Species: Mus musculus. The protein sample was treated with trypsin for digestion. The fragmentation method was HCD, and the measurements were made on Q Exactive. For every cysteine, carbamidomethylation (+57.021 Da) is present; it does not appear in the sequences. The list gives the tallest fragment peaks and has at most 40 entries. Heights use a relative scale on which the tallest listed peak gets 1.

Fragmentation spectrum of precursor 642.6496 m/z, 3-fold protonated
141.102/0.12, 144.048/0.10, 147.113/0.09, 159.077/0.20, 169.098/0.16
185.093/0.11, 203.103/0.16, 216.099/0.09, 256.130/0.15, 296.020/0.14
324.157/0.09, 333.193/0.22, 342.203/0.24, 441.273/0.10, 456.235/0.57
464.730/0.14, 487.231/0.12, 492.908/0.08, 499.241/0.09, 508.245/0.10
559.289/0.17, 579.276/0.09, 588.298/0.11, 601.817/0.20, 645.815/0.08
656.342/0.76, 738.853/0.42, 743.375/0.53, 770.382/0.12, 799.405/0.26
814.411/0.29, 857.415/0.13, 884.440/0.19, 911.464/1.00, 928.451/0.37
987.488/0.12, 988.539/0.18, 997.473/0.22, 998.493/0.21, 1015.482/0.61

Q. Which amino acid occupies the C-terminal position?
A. Lysine (K)

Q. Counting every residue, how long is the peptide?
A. 18 amino acid residues.

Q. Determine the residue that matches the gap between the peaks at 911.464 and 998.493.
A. The residue mass of serine (S) is 87.032, which matches the gap of 87.029.

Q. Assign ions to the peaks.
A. int. PA-CO = 141.102 | y1 = 147.113 | b2 = 159.077 | int. PA = 169.098 | int. SP = 185.093 | b3 = 216.099 | int. SPA = 256.130 | int. PPE = 324.157 | y2 = 333.193 | y8²⁺ = 456.235 | b9²⁺ = 464.730 | b10-H2O²⁺ = 499.241 | b10²⁺ = 508.245 | y4 = 559.289 | int. PASPPE = 579.276 | y5 = 656.342 | y6 = 743.375 | b8 = 799.405 | y7 = 814.411 | y16²⁺ = 884.440 | y8 = 911.464 | b9 = 928.451 | a10 = 987.488 | b10-H2O = 997.473 | y9 = 998.493 | b10 = 1015.482

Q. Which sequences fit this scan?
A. SAGLREGQESPASPPEWK
How sure: 99%
Close rivals: nothing close

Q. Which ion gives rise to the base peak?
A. Identity of m/z 911.464: y8 - the last 8 residues (PASPPEWK), charge 1+.

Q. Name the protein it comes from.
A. Dimethylglycine dehydrogenase, mitochondrial (Dmgdh, Q9DBT9), residues 23 to 40.

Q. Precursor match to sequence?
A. The theoretical value, m/z 642.6499, yields a relative error of -0.5 ppm.

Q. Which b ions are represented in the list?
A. b2, b3, b8, b9 and b10.